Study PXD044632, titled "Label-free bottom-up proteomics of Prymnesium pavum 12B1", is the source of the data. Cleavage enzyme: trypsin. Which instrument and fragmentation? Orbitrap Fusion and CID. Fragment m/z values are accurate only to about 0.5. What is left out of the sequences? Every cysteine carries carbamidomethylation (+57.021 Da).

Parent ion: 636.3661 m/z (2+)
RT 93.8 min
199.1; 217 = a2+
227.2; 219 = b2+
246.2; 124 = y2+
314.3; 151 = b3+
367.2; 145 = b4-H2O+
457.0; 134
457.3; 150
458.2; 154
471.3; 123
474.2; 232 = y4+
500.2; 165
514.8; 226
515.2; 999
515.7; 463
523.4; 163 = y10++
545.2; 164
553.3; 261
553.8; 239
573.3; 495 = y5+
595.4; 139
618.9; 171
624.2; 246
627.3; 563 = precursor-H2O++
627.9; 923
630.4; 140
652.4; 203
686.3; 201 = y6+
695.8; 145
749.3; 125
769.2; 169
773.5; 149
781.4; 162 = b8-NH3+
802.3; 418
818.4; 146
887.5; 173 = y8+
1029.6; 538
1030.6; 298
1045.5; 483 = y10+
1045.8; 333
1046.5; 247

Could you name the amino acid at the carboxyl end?
R, that is, arginine.

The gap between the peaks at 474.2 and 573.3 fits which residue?
Subtraction gives 99.1, which matches the residue mass of valine (V) (99.1).

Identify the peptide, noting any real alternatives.
LLSANSLVDLAR 0.99